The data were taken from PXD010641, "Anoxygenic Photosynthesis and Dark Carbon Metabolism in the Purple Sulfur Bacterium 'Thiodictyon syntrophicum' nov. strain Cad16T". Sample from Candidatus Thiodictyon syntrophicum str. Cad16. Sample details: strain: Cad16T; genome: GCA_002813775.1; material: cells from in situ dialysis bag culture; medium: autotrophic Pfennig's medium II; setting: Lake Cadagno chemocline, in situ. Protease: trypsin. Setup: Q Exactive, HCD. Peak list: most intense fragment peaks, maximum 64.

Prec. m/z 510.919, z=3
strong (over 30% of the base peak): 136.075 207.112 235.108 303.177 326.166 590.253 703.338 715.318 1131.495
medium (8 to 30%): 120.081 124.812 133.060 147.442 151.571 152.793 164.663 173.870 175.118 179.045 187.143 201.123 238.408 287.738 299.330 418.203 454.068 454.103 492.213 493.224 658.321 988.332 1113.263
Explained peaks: 175.12 [y1] | 303.18 [y3] | 418.20 [y4] | 590.25 [y6] | 703.34 [y7] | 235.11 [b2] | 715.32 [b6] | 207.11 [a2] | 136.08 [immonium Y]
Matches:
1) YAHVPM[Oxidation]ILGDDGAR	99%
Mods: oxidation on M6; Monoisotopic mass: 1529.7297 Da; Cleavages seen: 7 of 13; Stretches of unproven order: Y1-A2, H3-M6, G9-D10, G12-A13